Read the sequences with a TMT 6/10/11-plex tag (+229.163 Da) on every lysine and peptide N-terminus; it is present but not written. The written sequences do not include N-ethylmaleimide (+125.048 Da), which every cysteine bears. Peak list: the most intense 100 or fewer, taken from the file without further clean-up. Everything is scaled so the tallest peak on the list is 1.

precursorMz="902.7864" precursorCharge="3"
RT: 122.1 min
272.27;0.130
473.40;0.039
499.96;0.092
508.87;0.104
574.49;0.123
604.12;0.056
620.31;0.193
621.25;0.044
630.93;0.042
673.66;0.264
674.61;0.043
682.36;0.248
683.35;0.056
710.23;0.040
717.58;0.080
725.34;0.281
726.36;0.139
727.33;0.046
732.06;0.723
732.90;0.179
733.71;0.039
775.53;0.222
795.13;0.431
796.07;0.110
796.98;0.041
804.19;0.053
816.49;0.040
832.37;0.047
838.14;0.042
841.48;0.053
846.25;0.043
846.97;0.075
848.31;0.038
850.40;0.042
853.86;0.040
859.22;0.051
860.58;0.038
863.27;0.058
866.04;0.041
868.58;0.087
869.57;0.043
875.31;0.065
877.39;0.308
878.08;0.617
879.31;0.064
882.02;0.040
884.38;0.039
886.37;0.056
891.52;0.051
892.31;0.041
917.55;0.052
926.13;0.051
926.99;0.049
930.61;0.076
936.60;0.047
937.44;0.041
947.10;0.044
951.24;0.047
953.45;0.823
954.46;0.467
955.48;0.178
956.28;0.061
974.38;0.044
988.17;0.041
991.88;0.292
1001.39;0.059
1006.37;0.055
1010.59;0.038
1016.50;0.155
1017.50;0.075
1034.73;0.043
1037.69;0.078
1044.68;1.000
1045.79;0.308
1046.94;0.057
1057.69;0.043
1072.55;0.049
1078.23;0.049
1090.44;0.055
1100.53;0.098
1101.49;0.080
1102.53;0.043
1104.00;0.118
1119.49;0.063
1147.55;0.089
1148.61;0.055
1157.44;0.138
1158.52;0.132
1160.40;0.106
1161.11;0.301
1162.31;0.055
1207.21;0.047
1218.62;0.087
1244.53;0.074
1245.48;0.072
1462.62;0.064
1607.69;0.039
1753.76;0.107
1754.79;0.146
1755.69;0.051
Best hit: QTEVETVMSEVSGFPMPQLDPR
Probability: 99%
Chemical formula: C114[13C]4H189N28[15N]O39S2; Calculated mass: 2705.3243 Da; Share of listed intensity explained: 47%; Organism: Mus musculus; Residues whose order the peaks leave open: Q1-V4, T6-V7, S9-E10, P15-M16, P17-Q18, P21-R22
Annotation: {"272.27": "y(2)", "508.87": "b(7)++", "574.49": "b(8)++", "682.36": "b(10)++", "725.34": "y(6)", "726.36": "y(6) iso1", "732.06": "b(11)++", "775.53": "b(12)++", "795.13": "b(13)-H2O++", "816.49": "b(5)", "868.58": "b(14)-H2O++", "877.39": "b(14)++", "953.45": "y(8)", "954.46": "y(8) iso1", "991.88": "b(16)++", "1010.59": "y(18)++", "1016.50": "b(7)", "1017.50": "b(7) iso1", "1100.53": "y(9)", "1101.49": "y(9) iso1", "1104.00": "b(18)++", "1147.55": "b(8)", "1148.61": "b(8) iso1", "1157.44": "y(10)", "1160.40": "b(19)++", "1244.53": "y(11)", "1245.48": "y(11) iso1", "1462.62": "b(11)", "1753.76": "b(14)"}

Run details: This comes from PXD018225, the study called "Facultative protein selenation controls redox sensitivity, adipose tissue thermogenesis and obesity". The sample derives from Mus musculus. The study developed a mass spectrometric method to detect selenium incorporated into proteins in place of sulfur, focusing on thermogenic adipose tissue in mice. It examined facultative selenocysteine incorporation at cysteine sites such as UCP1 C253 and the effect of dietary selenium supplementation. Peptides were generated by digestion with trypsin. Tandem mass spectra were obtained on LTQ Orbitrap Velos by means of CID fragmentation. Low-resolution MS/MS; allow 0.5 m/z on fragment masses.